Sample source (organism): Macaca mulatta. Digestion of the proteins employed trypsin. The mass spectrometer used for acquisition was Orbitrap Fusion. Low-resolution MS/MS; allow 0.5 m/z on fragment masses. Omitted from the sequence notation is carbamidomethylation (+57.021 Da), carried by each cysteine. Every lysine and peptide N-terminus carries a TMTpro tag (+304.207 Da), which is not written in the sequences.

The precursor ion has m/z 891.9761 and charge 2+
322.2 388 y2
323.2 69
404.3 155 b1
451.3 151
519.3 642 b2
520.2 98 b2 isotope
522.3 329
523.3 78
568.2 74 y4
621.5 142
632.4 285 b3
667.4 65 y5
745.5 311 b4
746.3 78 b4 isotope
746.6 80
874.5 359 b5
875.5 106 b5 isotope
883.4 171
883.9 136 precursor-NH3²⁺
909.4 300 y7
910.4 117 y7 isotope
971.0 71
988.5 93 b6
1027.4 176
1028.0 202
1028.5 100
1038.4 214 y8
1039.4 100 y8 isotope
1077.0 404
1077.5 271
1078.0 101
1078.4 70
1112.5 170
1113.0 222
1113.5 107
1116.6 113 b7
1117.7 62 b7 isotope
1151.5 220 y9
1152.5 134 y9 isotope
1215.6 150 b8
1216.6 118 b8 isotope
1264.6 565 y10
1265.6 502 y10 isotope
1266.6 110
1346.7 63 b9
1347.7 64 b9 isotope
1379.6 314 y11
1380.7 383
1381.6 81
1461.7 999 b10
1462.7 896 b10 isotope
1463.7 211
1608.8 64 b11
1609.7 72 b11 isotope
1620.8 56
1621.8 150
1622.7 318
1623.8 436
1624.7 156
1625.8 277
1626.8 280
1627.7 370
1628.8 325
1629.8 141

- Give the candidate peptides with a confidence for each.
  * VDIIENQVMDFR (high)